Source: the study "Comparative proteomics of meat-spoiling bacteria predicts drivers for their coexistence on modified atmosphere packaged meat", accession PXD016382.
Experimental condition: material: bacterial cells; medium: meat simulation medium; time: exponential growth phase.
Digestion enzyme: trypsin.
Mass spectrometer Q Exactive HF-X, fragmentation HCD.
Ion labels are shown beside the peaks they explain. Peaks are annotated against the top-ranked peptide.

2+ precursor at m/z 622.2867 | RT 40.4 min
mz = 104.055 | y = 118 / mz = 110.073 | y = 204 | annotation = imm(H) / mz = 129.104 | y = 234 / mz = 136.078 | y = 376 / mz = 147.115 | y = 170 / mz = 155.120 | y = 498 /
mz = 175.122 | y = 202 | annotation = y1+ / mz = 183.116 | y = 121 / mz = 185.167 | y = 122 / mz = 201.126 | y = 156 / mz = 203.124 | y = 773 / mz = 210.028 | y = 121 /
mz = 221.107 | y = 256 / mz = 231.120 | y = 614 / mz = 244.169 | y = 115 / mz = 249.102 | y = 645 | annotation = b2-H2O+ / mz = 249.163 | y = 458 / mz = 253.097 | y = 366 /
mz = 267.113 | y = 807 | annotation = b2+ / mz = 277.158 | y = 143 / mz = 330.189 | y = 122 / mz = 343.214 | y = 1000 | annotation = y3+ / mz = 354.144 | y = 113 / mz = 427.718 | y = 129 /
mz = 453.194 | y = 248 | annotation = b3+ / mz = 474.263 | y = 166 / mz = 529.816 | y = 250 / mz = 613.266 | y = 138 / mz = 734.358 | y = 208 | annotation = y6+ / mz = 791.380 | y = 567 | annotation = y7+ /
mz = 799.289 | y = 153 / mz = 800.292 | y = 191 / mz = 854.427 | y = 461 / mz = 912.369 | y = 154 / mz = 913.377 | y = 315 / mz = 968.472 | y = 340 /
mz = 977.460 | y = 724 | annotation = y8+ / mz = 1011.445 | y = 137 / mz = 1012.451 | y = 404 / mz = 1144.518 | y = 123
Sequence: EHWGFEDPAR (0.99)
Error: +13.7 ppm | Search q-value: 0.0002 | Source protein: Arsenate reductase (arsC, A0A2X0S3B5) | Position in protein: 98-107 | Taxon: Brochothrix thermosphacta